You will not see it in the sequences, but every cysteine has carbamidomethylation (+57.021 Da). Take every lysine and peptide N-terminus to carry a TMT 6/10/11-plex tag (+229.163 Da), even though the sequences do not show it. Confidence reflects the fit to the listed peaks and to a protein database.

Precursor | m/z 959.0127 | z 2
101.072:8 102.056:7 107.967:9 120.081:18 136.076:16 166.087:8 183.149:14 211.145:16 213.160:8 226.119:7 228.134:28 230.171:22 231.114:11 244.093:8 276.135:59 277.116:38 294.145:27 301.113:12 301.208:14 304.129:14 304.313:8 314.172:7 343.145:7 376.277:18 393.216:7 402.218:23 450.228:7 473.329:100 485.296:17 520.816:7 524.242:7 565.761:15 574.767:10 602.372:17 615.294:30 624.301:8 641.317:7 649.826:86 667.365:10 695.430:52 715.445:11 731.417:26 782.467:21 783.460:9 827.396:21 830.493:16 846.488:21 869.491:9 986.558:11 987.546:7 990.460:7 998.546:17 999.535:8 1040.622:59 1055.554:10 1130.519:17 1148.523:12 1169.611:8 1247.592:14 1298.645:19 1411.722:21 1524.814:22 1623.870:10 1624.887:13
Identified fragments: 166.087 y_1+ +F; 294.145 y_2+ +Q; 393.216 y_3+ +V; 301.208 b_1+ +A; 485.296 b_3+ +PS; 695.430 b_5+ +PI; 782.467 b_6+ +S; 869.491 b_7+ +S; 998.546 b_8+ +E; 1055.554 b_9+ +G; 1169.611 b_10+ +N; 1298.645 b_11+ +E; 1411.722 b_12+ +L; 1524.814 b_13+ +L; 1623.870 b_14+ +V; 276.135 y_2-H2O+; 277.116 y_2-NH3+; 301.113 int(EGN); 101.072 immonium Q; 102.056 immonium E; 120.081 immonium F; 230.171 intact tag; 1624.887 b_14+ isotope
Best candidate: APSPISSEGNELLVQF, 99%
Mods: only the fixed ones | Calculated monoisotopic mass: 1916.0094 Da | Precursor error: +0.8 ppm | Explained intensity: 37% | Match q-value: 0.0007 | Protein match: Procollagen C-endopeptidase enhancer 1 (Pcolce, O08628) | Protein positions: 239-254 | Termini: one end was not made by the enzyme | Order not shown by the fragments: P2-S3, P4-I5

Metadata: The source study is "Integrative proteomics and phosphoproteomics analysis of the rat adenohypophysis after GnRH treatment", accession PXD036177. Taxon: Rattus norvegicus. Cleaved with trypsin. Fragment spectra were generated by HCD and measured on Q Exactive HF.